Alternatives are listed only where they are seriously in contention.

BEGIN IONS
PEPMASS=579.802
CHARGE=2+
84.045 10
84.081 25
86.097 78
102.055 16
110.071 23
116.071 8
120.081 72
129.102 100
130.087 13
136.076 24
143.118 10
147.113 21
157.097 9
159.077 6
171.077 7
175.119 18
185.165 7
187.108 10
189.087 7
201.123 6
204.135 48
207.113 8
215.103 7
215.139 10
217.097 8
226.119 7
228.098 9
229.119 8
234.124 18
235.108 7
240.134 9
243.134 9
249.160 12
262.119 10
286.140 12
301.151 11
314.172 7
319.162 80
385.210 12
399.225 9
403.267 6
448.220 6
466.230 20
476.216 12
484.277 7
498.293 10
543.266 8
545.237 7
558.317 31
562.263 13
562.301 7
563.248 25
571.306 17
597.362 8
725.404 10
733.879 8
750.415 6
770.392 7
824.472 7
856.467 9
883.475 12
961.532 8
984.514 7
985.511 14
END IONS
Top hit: unknown

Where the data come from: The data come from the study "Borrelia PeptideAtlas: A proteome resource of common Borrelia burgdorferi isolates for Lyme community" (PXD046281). The origin of the sample is Borreliella burgdorferi. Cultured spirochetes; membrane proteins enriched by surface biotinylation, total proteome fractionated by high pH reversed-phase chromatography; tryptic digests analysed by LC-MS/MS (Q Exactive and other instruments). Sample conditions: run type: fraction series; strain: B31-5A4; extract: total proteome, high pH reversed-phase fractionation; fraction: fraction 11.